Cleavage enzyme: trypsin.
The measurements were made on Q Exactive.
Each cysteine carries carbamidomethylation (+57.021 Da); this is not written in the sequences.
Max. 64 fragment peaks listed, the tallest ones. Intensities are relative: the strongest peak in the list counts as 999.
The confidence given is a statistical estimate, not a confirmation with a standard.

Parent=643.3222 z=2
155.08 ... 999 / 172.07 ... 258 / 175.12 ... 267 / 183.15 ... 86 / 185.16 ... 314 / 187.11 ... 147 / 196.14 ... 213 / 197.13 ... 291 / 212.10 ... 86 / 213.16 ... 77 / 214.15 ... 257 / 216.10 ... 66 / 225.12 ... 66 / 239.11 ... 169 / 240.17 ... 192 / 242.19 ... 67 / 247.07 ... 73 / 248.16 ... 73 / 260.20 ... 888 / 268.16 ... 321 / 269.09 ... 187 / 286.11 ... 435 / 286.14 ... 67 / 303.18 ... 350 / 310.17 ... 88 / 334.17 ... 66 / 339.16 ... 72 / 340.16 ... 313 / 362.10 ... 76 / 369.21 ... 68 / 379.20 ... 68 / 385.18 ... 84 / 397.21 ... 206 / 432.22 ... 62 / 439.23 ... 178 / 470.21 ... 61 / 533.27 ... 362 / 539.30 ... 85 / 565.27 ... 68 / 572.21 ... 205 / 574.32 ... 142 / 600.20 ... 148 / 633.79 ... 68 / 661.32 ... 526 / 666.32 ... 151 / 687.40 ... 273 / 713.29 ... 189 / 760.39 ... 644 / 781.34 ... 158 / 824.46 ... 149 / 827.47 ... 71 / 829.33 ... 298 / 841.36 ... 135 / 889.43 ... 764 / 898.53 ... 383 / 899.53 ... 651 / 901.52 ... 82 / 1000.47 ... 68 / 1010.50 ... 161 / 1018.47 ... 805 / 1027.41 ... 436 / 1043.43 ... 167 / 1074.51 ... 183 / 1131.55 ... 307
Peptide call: GPLEEVQTEQR (high)
Modified residues: none; Matched intensity: 40%; Cleavages seen: 9 of 10; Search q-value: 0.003; Cleavage: one end was not made by the enzyme
Peak identities:
155.08 ... 999 b2 / 172.07 ... 258 n/a / 175.12 ... 267 y1 / 183.15 ... 86 n/a / 185.16 ... 314 n/a / 187.11 ... 147 n/a / 196.14 ... 213 n/a / 197.13 ... 291 n/a / 212.10 ... 86 n/a / 213.16 ... 77 n/a / 214.15 ... 257 n/a / 216.10 ... 66 n/a / 225.12 ... 66 n/a / 239.11 ... 169 n/a / 240.17 ... 192 a3 / 242.19 ... 67 n/a / 247.07 ... 73 n/a / 248.16 ... 73 n/a / 260.20 ... 888 n/a / 268.16 ... 321 b3 / 269.09 ... 187 n/a / 286.11 ... 435 n/a / 286.14 ... 67 n/a / 303.18 ... 350 y2 / 310.17 ... 88 n/a / 334.17 ... 66 n/a / 339.16 ... 72 n/a / 340.16 ... 313 n/a / 362.10 ... 76 n/a / 369.21 ... 68 a4 / 379.20 ... 68 b4-H2O / 385.18 ... 84 n/a / 397.21 ... 206 b4 / 432.22 ... 62 y3 / 439.23 ... 178 n/a / 470.21 ... 61 n/a / 533.27 ... 362 y4 / 539.30 ... 85 n/a / 565.27 ... 68 n/a / 572.21 ... 205 n/a / 574.32 ... 142 n/a / 600.20 ... 148 n/a / 633.79 ... 68 n/a / 661.32 ... 526 y5 / 666.32 ... 151 n/a / 687.40 ... 273 n/a / 713.29 ... 189 n/a / 760.39 ... 644 y6 / 781.34 ... 158 n/a / 824.46 ... 149 n/a / 827.47 ... 71 n/a / 829.33 ... 298 n/a / 841.36 ... 135 n/a / 889.43 ... 764 y7 / 898.53 ... 383 n/a / 899.53 ... 651 n/a / 901.52 ... 82 n/a / 1000.47 ... 68 y8-H2O / 1010.50 ... 161 n/a / 1018.47 ... 805 y8 / 1027.41 ... 436 n/a / 1043.43 ... 167 n/a / 1074.51 ... 183 n/a / 1131.55 ... 307 y9